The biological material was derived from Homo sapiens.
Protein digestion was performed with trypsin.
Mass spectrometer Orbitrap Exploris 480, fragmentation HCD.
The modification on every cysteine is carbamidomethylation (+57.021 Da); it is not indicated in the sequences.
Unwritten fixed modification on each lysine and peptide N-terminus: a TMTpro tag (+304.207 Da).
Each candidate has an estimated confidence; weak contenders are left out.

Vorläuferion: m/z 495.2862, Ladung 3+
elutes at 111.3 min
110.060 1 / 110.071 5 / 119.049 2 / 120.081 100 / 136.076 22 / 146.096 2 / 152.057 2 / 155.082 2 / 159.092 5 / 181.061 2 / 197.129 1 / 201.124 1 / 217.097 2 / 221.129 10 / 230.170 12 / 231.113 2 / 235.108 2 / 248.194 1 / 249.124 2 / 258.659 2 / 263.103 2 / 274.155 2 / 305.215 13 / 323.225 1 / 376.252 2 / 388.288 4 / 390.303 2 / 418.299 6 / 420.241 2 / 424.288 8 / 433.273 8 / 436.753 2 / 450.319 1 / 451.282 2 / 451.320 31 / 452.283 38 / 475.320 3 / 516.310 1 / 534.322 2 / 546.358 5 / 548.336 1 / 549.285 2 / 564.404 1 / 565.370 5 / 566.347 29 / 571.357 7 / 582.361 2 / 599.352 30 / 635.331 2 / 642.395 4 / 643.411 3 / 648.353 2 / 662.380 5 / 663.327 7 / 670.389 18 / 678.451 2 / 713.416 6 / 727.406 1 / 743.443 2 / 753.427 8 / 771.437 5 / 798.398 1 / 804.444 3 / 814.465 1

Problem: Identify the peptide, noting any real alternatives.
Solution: FFATFDK
Certainty: confident, 99%
Lower-ranked matches: none close

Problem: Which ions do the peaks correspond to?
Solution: 120.081 imm F | 221.129 internal-TF-CO | 231.113 internal-TF-H2O | 235.108 internal-FD-CO | 249.124 internal-TF | 263.103 internal-FD | 305.215 tag ion | 424.288 a1+ | 451.320 y1+ | 452.283 b1+ | 548.336 y2-H2O+ | 566.347 y2+ | 571.357 a2+ | 599.352 b2+ | 642.395 a3+ | 670.389 b3+ | 713.416 y3+ | 743.443 a4+ | 753.427 b4-H2O+ | 771.437 b4+ | 814.465 y4+

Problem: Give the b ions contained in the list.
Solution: b1, b2, b3 and b4.

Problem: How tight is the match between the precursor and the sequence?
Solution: m/z (calc) = 495.2862; error = 0.0 ppm.